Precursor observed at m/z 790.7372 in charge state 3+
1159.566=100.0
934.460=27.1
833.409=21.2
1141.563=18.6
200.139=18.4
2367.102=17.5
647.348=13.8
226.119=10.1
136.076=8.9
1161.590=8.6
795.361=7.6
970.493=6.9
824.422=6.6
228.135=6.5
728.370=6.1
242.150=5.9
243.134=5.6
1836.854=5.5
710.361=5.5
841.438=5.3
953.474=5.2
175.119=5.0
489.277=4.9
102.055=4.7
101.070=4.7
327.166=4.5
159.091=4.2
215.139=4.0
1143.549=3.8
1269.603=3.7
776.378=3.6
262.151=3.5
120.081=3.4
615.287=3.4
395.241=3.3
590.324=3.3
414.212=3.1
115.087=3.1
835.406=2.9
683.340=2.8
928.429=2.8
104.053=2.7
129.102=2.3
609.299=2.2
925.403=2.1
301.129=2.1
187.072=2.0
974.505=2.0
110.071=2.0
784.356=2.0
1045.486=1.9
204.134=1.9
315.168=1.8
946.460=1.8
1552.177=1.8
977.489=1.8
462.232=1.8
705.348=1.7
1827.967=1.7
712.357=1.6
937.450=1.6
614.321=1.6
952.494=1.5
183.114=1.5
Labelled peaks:
- y(1), 175.119
- y(2), 262.151
- y(5), 489.277
- y(6), 590.324
- y(7), 647.348
- y(9), 833.409
- y(10), 934.460
- y(12), 1159.566
- b(2), 228.135
- b(3), 414.212
- b(5), 615.287
- b(6), 728.370
- b(8), 970.493
- y(7)-18(2+), 315.168
- y(11)-17, 1045.486
- y(12)-18, 1141.563
- y(13)-18, 1269.603
- b(6)-18, 710.361
- b(7)-17, 824.422
- b(8)-18, 952.494
- b(8)-17, 953.474
- a(2), 200.139
- internal GE, 187.072
- internal IE-28, 215.139
- internal QP, 226.119
- internal LQ, 242.150
- internal IE, 243.134
- internal WN, 301.129
- internal PQT, 327.166
- immonium Q, 101.070
- immonium E, 102.055
- immonium W, 159.091
Match: NIWNSLIELQPQTGEGTGGISR (confidence 0.99)
Modified residues: none; Molecular formula: C102H164N30O35; Monoisotopic mass: 2369.1975 Da; Intensity explained: 74%; Bond coverage: 13 of 21; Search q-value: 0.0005; Measured neutral mass: 2369.190 Da

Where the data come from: The sample originates from Drosophila melanogaster. Sample conditions: strain: w1118; material: sperm from seminal vesicles; time: 7 days old; medium: cornmeal medium. Enzymatic digestion was performed using trypsin. MS used: Q Exactive.